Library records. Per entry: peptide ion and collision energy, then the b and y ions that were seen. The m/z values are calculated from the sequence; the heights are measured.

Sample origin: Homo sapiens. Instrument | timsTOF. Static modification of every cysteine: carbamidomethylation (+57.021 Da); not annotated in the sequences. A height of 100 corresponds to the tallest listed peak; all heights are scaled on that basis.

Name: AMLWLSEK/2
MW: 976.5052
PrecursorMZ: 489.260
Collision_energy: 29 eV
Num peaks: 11
203.085 30 b2+
276.155 10 y2+
316.169 15 b3+
363.187 48 y3+
476.271 81 y4+
502.248 19 b4+
615.332 9 b5+
662.351 100 y5+
775.435 69 y6+
831.407 8 b7+
906.475 13 y7+

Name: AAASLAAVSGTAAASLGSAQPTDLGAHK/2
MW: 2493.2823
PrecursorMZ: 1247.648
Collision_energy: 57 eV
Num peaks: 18
414.235 66 b5+
485.272 26 b6+
525.314 23 y5+
556.309 100 b7+
655.377 45 b8+
741.389 36 y7+
742.409 41 b9+
799.431 72 b10+
838.442 21 y8+
900.479 94 b11+
966.500 39 y9+
971.516 30 b12+
1042.553 89 b13+
1181.591 67 y12+
1200.622 81 b15+
1381.707 28 y14+
1523.781 39 y16+
1695.866 27 y18+

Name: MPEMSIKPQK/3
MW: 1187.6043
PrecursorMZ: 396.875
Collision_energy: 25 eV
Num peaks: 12
275.171 62 y2+
358.143 55 b3+
372.224 99 y3+
416.241 43 y7++
480.763 100 y8++
500.319 64 y4+
529.289 82 y9++
613.403 62 y5+
689.300 26 b6+
700.435 34 y6+
831.476 28 y7+
960.518 28 y8+

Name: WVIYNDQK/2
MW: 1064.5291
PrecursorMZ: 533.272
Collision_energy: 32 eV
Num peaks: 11
275.171 16 y2+
286.155 59 b2+
390.198 25 y3+
399.239 12 b3+
504.241 42 y4+
667.305 48 y5+
676.345 7 b5+
780.389 100 y6+
791.372 10 b6+
879.457 52 y7+
919.431 13 b7+

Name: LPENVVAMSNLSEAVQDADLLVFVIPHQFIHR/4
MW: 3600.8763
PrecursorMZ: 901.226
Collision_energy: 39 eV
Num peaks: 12
467.754 77 y7++
572.330 57 y4+
652.366 41 b6+
723.404 54 b7+
837.448 36 y6+
903.015 53 y15++
941.476 32 b9+
960.528 100 y16++
1024.557 60 y17++
1168.603 38 b11+
1174.131 95 y20++
1217.647 72 y21++

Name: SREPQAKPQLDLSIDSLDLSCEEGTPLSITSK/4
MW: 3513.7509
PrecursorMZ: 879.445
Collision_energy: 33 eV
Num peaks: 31
335.193 34 y3+
373.226 47 y7++
448.277 20 y4+
516.782 70 y10++
535.309 62 y5+
625.828 35 b11++
648.393 32 y6+
661.319 57 y12++
669.331 51 b6+
704.835 42 y13++
725.886 27 b13++
745.445 100 y7+
761.377 35 y14++
782.428 34 b14++
846.493 23 y8+
875.432 23 y16++
883.458 41 b16++
903.515 37 y9+
940.000 40 b17++
997.513 61 b18++
1032.557 25 y10+
1054.055 34 b19++
1097.571 68 b20++
1133.062 32 y21++
1161.600 28 y11+
1177.586 34 b21++
1247.117 31 y23++
1321.630 19 y12+
1385.664 55 b25++
1408.662 20 y13+
1534.248 29 b28++

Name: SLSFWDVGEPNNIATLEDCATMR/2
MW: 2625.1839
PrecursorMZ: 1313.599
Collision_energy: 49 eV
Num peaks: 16
435.224 58 b4+
478.244 66 y4+
621.303 46 b5+
638.275 50 y5+
736.330 61 b6+
753.302 45 y6+
835.398 41 b7+
882.344 38 y7+
892.420 44 b8+
1021.463 38 b9+
1096.476 30 y9+
1167.513 100 y10+
1394.640 40 y12+
1459.685 41 b13+
1605.736 18 y14+
1631.770 27 b15+

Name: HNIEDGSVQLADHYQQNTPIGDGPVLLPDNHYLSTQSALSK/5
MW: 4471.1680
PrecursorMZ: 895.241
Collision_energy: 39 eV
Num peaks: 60
252.109 11 b2+
347.229 10 y3+
365.193 10 b3+
377.162 12 b7++
418.266 6 y4+
426.696 22 b8++
490.725 16 b9++
494.236 23 b4+
505.298 9 y5+
547.267 28 b10++
582.786 6 b11++
609.263 14 b5+
617.825 10 y11++
633.357 6 y6+
640.299 8 b12++
666.284 17 b6+
674.846 24 y12++
708.829 25 b13++
732.360 11 y13++
734.404 29 y7+
753.316 30 b7+
780.886 44 y14++
790.360 9 b14++
821.436 10 y8+
837.428 25 y15++
852.385 17 b8+
854.390 40 b15++
893.970 26 y16++
918.419 18 b16++
934.520 25 y9+
943.505 16 y17++
975.440 36 b17++
980.443 9 b9+
992.031 34 y18++
1020.542 27 y19++
1025.964 100 b18++
1074.491 6 b19++
1078.055 14 y20++
1093.527 7 b10+
1097.584 7 y10+
1106.566 23 y21++
1131.033 20 b20++
1159.543 14 b21++
1163.108 11 y22++
1164.564 10 b11+
1211.634 59 y23++
1217.057 4 b22++
1234.643 7 y11+
1245.568 17 b23++
1262.158 9 y24++
1279.591 14 b12+
1319.180 6 y25++
1343.628 8 b25++
1348.686 3 y12+
1383.209 11 y26++
1400.170 7 b26++
1416.650 8 b13+
1560.765 5 y14+
1562.752 5 b29++
1673.849 8 y15+

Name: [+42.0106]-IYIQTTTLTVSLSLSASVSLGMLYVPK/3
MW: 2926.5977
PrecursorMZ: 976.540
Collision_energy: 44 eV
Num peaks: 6
343.234 44 y3+
506.297 72 y4+
762.403 82 b6+
776.426 38 y15++
876.484 100 y17++
976.542 74 y19++

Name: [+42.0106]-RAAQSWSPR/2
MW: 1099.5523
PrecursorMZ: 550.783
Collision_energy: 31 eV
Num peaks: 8
359.204 41 y3+
469.252 93 b4+
545.283 25 y4+
632.315 77 y5+
742.363 100 b6+
760.374 57 y6+
829.395 38 b7+
831.411 84 y7+

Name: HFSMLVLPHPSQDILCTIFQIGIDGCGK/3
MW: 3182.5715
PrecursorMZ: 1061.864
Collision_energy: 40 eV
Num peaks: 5
531.781 100 b9++
604.311 58 y11++
1062.555 82 b9+
1239.637 68 b21++
1406.713 72 y25++

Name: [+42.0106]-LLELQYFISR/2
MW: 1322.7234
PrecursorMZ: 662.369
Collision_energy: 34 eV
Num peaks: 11
262.151 38 y2+
269.186 100 b2+
375.235 23 y3+
398.229 22 b3+
511.313 59 b4+
522.303 61 y4+
685.367 52 y5+
813.425 54 y6+
926.509 30 y7+
1055.552 64 y8+
1168.636 49 y9+